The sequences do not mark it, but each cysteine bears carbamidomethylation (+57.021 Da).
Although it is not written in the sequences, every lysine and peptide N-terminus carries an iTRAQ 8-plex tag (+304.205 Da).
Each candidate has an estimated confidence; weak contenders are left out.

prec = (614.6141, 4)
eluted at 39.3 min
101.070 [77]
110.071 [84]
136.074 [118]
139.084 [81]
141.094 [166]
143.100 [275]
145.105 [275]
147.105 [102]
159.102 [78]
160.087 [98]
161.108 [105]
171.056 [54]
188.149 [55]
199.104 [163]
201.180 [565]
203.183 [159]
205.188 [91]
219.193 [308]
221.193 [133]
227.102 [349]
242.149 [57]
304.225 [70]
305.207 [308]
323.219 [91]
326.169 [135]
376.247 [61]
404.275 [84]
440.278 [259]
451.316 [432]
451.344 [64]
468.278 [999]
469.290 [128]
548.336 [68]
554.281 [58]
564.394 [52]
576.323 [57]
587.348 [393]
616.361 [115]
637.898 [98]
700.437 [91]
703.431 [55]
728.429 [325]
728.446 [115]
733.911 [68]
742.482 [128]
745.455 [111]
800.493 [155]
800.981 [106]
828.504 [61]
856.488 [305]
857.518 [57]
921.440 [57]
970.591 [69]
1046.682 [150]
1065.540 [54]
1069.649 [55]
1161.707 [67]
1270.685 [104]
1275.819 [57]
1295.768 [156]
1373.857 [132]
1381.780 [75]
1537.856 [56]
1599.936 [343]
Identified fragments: 451.32 y1 +K, 1046.68 y3 +KY, 1161.71 y4 +D, 637.90 y5²⁺ +L, 1373.86 y6 +V, 1599.94 y8 +PE, 468.28 b1 +Y, 728.43 b3 +FL, 856.49 b4 +Q, 440.28 a1, 587.35 a2, 700.44 a3, 326.17 internal-PEV, 554.28 internal-PEVLD, 101.07 Q immonium, 136.07 Y immonium
Candidate: YFLQPEVLDKYK
Probability: 99%
Other contenders: none in contention
Molecular formula: C96[13C]21H183N24[15N]3O29 | Monoisotopic mass: 2454.4291 Da | Matched intensity: 41% | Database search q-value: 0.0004 | Organism: Mus musculus | Residues the ladder does not order: F2-L3, P5-E6, K10-Y11

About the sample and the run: Species of origin: Mus musculus. Recorded for this sample: material: cultured fibroblast cells; time: 24 h treatment; medium: DMEM with 10% fetal bovine serum; mixed in run: normal NIH-3T3 and Ras-transformed NIH-3T3 cells treated with vehicle (DMSO), geldanamycin, PU-H71 or pochoxime A. Protease used: trypsin. Instrument of acquisition: TripleTOF 5600.